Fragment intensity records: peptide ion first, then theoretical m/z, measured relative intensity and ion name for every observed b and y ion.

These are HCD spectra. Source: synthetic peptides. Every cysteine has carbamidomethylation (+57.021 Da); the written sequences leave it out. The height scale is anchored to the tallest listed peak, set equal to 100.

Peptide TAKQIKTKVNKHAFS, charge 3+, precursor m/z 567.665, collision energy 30
(106.050 11) y1
(173.092 29) b2
(253.118 61) y2
(450.287 39) b8 2+
(461.214 28) y4
(516.285 19) y9 2+
(580.333 24) y10 2+
(636.875 31) y11 2+
(700.904 100) y12 2+
(703.352 26) y6
(724.938 69) b13 2+
(764.952 73) y13 2+
(802.421 45) y7

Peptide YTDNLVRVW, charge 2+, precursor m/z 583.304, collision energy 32
(205.097 12) y1
(265.118 18) b2
(304.166 6) y2
(380.145 4) b3
(431.725 3) b7 2+
(460.267 32) y3
(494.188 5) b4
(559.335 59) y4
(607.272 5) b5
(672.419 24) y5
(786.462 51) y6
(862.442 11) b7
(901.489 100) y7
(961.510 3) b8
(1002.537 42) y8

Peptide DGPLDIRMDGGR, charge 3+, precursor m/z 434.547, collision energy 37
(173.056 2) b2
(175.119 17) y1
(270.108 2) b3
(289.162 25) y3
(346.169 5) y6 2+
(402.711 100) y7 2+
(404.189 4) y4
(460.224 21) y8 2+
(516.766 20) y9 2+
(535.229 12) y5
(565.293 5) y10 2+
(593.803 2) y11 2+

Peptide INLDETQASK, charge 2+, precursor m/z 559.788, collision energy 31
(147.113 9) y1
(228.134 85) b2
(234.145 13) y2
(305.182 13) y3
(341.218 6) b3
(433.241 5) y4
(503.246 5) y9 2+
(534.288 18) y5
(663.331 31) y6
(778.358 67) y7
(891.442 100) y8
(1005.485 53) y9

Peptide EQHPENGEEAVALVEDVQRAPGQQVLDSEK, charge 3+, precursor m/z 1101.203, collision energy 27
(147.113 1) y1
(258.108 1) b2
(363.187 3) y3
(395.167 10) b3
(478.214 1) y4
(591.298 1) y5
(610.763 1) b11 2+
(621.263 1) b5
(646.281 1) b12 2+
(664.352 1) y12 2+
(690.367 1) y6
(735.306 1) b6
(777.915 1) y14 2+
(835.429 1) y15 2+
(899.950 1) y16 2+
(921.370 1) b8
(1041.545 1) y19 2+
(1066.006 1) b19 2+
(1091.079 1) y20 2+
(1100.558 2) y10
(1101.525 100) b20 2+
(1121.449 1) b10
(1126.598 1) y21 2+
(1171.595 1) y11
(1191.119 1) y22 2+
(1220.518 1) b11
(1242.591 1) b23 2+
(1255.640 1) y23 2+
(1284.151 1) y24 2+
(1291.555 1) b12
(1327.696 1) y12
(1341.172 1) y25 2+
(1356.155 1) b25 2+
(1405.694 1) y26 2+
(1454.220 5) y27 2+
(1470.210 1) b27 2+
(1554.823 1) y14
(1747.777 1) b16
(1897.961 1) y17

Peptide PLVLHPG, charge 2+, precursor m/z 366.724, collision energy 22
(173.092 100) y2
(211.144 43) b2
(280.681 4) b5 2+
(310.151 20) y3
(310.213 18) b3
(318.197 1) y6 2+
(329.208 1) b6 2+
(423.235 12) y4
(423.297 13) b4
(522.303 82) y5
(560.355 31) b5
(635.388 62) y6

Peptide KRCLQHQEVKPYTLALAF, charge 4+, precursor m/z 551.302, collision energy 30
(166.086 100) y1
(237.123 20) y2
(285.203 1) b2
(350.207 1) y3
(412.221 4) b6 2+
(476.251 5) b7 2+
(523.277 2) b12 3+
(540.772 4) b8 2+
(556.959 3) b13 3+
(558.318 1) b4
(590.306 6) b9 2+
(594.654 9) b14 3+
(618.333 29) b15 3+
(626.353 2) y11 2+
(654.354 5) b10 2+
(656.028 11) b16 3+
(679.707 3) b17 3+
(686.377 2) b5
(690.382 4) y12 2+
(702.880 1) b11 2+
(784.412 3) b12 2+
(823.436 2) b6
(834.936 1) b13 2+
(891.478 2) b14 2+
(926.996 10) b15 2+
(983.538 1) b16 2+
(1179.605 1) b9

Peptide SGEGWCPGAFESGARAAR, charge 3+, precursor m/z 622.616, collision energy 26
(145.061 4) b2
(175.119 1) y1
(274.103 5) b3
(331.125 3) b4
(344.696 1) y7 2+
(409.217 1) y8 2+
(482.752 2) y9 2+
(517.204 6) b5
(518.270 1) y10 2+
(546.781 4) y11 2+
(595.307 100) y12 2+
(675.323 72) y13 2+
(677.235 5) b6
(688.385 1) y7
(768.362 16) y14 2+
(796.873 34) y15 2+
(861.394 3) y16 2+
(889.905 1) y17 2+

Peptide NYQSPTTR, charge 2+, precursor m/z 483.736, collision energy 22
(175.119 2) y1
(278.114 51) b2
(345.182 9) y6 2+
(406.172 33) b3
(426.714 21) y7 2+
(474.267 40) y4
(493.204 12) b4
(561.299 96) y5
(689.358 100) y6

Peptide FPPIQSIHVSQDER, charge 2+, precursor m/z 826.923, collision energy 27
(175.119 5) y1
(245.128 23) b2
(304.162 35) y2
(455.265 4) b4
(583.324 9) b5
(634.279 17) y5
(704.863 42) y12 2+
(733.348 12) y6
(753.389 100) y13 2+
(870.406 21) y7
(983.490 4) y8
(1019.567 10) b9
(1070.522 20) y9
(1198.581 19) y10
(1311.665 4) y11
(1349.685 21) b12
(1408.718 64) y12

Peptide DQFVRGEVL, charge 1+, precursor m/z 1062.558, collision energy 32
(231.170 1) y2
(244.093 21) b2
(391.161 23) b3
(490.230 7) b4
(573.336 5) y5
(646.331 18) b5
(672.404 4) y6
(703.352 2) b6
(819.472 2) y7
(832.395 18) b7
(931.463 7) b8
(947.531 100) y8

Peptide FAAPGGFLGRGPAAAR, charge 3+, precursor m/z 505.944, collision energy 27
(175.119 1) y1
(219.113 30) b2
(290.150 8) b3
(317.193 1) y3
(378.217 1) y8 2+
(387.203 1) b4
(434.759 1) y9 2+
(487.764 1) b10 2+
(508.293 1) y10 2+
(536.804 4) y11 2+
(542.305 1) y6
(565.315 16) y12 2+
(613.841 100) y13 2+
(649.360 39) y14 2+
(684.878 14) y15 2+

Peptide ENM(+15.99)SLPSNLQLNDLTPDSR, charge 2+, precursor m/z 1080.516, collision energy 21
(175.119 2) y1
(244.093 1) b2
(262.151 9) y2
(377.178 1) y3
(391.128 4) b3
(474.231 74) y4
(478.160 6) b4
(575.278 26) y5
(591.244 45) b5
(688.362 6) y6
(775.329 1) b7
(785.397 14) y14 2+
(803.389 7) y7
(841.939 3) y15 2+
(885.455 1) y16 2+
(889.372 2) b8
(917.432 12) y8
(958.973 5) y17 2+
(1002.456 6) b9
(1015.994 1) y18 2+
(1030.516 13) y9
(1130.515 4) b10
(1158.575 13) y10
(1243.599 4) b11
(1271.659 6) y11
(1357.642 2) b12
(1385.702 3) y12
(1472.734 4) y13
(1569.787 100) y14
(1585.753 6) b14
(1682.871 2) y15
(1686.800 15) b15
(1769.903 3) y16
(1898.880 2) b17
(1985.912 1) b18

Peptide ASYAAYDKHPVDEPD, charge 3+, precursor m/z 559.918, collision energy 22
(134.045 5) y1
(159.076 7) b2
(231.098 100) y2
(643.288 4) y11 2+
(659.807 5) b12 2+
(678.807 7) y12 2+
(724.328 69) b13 2+
(760.339 15) y13 2+
(803.855 3) y14 2+